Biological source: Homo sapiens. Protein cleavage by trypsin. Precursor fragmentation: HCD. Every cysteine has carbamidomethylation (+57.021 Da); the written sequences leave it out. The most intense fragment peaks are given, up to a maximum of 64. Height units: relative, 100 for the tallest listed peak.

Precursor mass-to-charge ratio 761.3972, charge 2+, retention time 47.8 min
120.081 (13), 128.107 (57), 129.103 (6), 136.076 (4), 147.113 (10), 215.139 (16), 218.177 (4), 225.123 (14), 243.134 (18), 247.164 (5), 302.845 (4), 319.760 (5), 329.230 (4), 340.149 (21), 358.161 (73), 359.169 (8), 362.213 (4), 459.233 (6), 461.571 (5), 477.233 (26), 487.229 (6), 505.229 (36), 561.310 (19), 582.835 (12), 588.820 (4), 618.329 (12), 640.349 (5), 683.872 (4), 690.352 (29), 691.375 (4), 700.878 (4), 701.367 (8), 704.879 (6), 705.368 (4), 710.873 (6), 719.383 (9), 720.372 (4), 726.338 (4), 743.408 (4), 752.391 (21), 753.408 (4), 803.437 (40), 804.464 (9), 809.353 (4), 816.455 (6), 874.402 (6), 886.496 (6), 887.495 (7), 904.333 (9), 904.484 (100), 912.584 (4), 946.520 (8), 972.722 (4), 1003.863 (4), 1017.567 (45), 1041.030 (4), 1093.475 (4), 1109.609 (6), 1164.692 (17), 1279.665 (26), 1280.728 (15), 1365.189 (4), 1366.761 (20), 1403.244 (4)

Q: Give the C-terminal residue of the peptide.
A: Lysine (K)

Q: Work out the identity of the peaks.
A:
ion	m/z
Imm-F	120.08
a1	128.11
y1-H2O	129.10
y1	147.11
a2	215.14
b2-H2O	225.12
b2	243.13
b3-H2O	340.15
b3	358.16
a4	477.23
b4	505.23
y5	561.31
y6	690.35
p-H2O++	752.39
y7	803.44
y8	904.48
y9	1017.57
y11	1279.67

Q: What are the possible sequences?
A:
  [Acetyl]-LSDFLTLEGRNSK | 99%